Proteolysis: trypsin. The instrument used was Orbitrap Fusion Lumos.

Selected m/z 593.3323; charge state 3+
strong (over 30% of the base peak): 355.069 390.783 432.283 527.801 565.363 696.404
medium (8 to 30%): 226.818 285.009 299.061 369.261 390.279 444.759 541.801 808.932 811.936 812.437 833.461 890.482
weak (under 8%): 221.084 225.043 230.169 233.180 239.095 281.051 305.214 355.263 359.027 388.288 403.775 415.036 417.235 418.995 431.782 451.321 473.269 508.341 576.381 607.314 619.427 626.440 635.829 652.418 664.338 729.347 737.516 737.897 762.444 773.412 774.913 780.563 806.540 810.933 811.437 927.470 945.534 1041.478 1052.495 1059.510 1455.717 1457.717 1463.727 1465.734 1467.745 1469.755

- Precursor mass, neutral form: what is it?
  The expression (m/z − 1.00728) × 3 evaluates to 1776.975 Da.

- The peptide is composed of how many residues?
  Peptide length = 8 residues.

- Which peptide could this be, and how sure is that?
  (+304.21)-K(+304.21)C(+47.98)GHMGGK(+304.21) - 90%

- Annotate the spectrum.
  305.214 [cleaved tag]; 369.261 [b1^2]; 417.235 [y5^2]; 444.759 [b2^2]; 451.321 [y1]; 473.269 [b3^2]; 508.341 [y2]; 541.801 [b4^2]; 565.363 [y3]; 607.314 [b5^2]; 635.829 [b6^2]; 664.338 [b7^2]; 696.404 [y4]; 737.516 [b1]; 833.461 [y5]; 890.482 [y6]; 945.534 [b3]; 1041.478 [y7]

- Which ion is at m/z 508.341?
  The ion y2 accounts for m/z 508.341: the last 2 residues (GK), charge 1+.

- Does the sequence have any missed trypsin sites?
  The count is 1, after K1.

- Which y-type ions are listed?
  y1, y2, y3, y4, y5, y6 and y7.